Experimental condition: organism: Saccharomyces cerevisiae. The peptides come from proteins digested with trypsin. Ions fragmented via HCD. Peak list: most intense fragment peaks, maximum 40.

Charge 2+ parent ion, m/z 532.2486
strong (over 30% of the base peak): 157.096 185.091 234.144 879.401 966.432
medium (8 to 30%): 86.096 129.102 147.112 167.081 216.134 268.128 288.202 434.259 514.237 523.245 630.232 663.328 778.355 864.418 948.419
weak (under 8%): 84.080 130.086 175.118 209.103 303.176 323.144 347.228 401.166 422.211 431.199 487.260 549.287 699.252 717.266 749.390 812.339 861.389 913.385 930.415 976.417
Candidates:
- PSTDNDSISK	very high, 99%
Modifications: none
Molecular formula: C42H70N12O20
Backbone bonds with an ion: 9 of 9
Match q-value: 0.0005
Observed mass: 1062.483 Da
Termini: one end was not made by the enzyme
Order not fixed by the main ion series: none
Annotation: 966.432: y(9), 879.401: y(8), 234.144: y(2), 157.096: a(2), 185.091: b(2), 778.355: y(7), 663.328: y(6), 434.259: y(4), 129.102: y(1)-H2O, 147.112: y(1), 630.232: b(6), 948.419: y(9)-H2O, 167.081: b(2)-H2O, 268.128: b(3)-H2O, 216.134: y(2)-H2O, 86.096: L/I immonium, 523.245: precursor-H2O 2+, 401.166: b(4), 347.228: y(3), 549.287: y(5), 84.080: K-NH3 immonium, 130.086: y(1)-NH3, 717.266: b(7), 861.389: y(8)-H2O, 699.252: b(7)-H2O, 431.199: y(8)-H2O 2+, 812.339: b(8)-H2O